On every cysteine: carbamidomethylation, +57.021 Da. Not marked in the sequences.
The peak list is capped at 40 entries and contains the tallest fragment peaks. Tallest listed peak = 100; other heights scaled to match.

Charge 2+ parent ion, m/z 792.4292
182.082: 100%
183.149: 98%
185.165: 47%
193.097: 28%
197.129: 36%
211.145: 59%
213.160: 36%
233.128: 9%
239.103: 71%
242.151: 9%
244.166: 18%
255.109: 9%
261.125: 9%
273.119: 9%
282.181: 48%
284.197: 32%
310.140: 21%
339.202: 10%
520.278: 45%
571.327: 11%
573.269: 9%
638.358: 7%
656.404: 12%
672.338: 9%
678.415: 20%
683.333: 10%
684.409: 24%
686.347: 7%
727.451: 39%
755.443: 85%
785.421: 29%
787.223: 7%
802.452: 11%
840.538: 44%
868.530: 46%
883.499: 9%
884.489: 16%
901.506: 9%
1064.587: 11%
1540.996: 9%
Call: LVAVGNTFVYPIAGY
Certainty: firm
Other candidates: nothing close
Chemical formula: C77H114N16O20
Precursor mass error: +2.7 ppm
Bond coverage: 8 of 14
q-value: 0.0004
Peptide ends: one end was not made by the enzyme
Residues the ladder does not order: L1-V2, V4-F8, P11-I12
Annotated peaks:
| m/z | ion |
|---|---|
| 182.082 | y1 |
| 183.149 | internal PI-CO |
| 239.103 | y2 |
| 211.145 | internal PI |
| 282.181 | internal PIA |
| 185.165 | a2 |
| 520.278 | y5 |
| 213.160 | b2 |
| 284.197 | b3 |
| 785.421 | b8-NH3 |
| 310.140 | y3 |
| 884.489 | b9-NH3 |
| 802.452 | b8 |
| 1064.587 | b10 |
| 683.333 | y6 |
| 339.202 | internal PIAG |
| 273.119 | internal GNT |
| 233.128 | internal YP-CO |
| 242.151 | internal IAG |
| 261.125 | internal YP |
| 883.499 | b9-H2O |
| 901.506 | b9 |
| 255.109 | internal GNT-H2O |
| 638.358 | b7-NH3 |

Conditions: Enzyme: trypsin. Fragmentation by HCD; spectra measured on Q Exactive.